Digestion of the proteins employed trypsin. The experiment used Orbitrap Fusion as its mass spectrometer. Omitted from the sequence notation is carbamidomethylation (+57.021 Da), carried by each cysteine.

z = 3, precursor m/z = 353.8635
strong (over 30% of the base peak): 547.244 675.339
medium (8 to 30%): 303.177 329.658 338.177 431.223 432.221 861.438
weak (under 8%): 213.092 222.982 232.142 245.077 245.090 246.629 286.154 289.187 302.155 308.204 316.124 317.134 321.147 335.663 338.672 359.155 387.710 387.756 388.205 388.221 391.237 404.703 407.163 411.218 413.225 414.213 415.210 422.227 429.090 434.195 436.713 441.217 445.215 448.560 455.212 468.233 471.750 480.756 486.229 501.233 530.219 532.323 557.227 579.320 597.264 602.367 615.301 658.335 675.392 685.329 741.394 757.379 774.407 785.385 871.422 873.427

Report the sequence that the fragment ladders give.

From precursor m/z 353.8635 and charge 3+, the neutral mass comes to 1058.569 Da.

y series, reading in from the C-terminus, initial value water plus a proton (19.018):
y2 232.142: +213.124 = perhaps G + R, or N + V (order unknown)
y3 303.177: +71.035 = A
y4 432.221: +129.044 = E
y5 547.244: +115.023 = D
y6 675.339: +128.095 = K
y7 774.407: +99.068 = V
y8 861.438: +87.031 = S
Intact peptide (MH+) less the final y ion: 198.14 = perhaps V + V

Together the steps give <gap 198.14>SVKDEA<gap 213.124>, with each open stretch written as its mass.

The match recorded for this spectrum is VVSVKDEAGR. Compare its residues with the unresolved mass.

- VV: calculated 198.137, observed 198.14
- GR: calculated 213.123, observed 213.124
The whole peptide comes to 1058.572 Da, against 1058.569 measured.

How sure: 0.99
Fragment matches:
y2	232.14
int. DE	245.08
y3-NH3	286.15
y3	303.18
y6-NH3²⁺	329.66
y6²⁺	338.18
y7²⁺	387.71
y4-H2O	414.21
y8²⁺	431.22
y4	432.22
y9-H2O²⁺	471.75
y9²⁺	480.76
y5-NH3	530.22
y5	547.24
y6	675.34
y7-NH3	757.38
y7	774.41
y8	861.44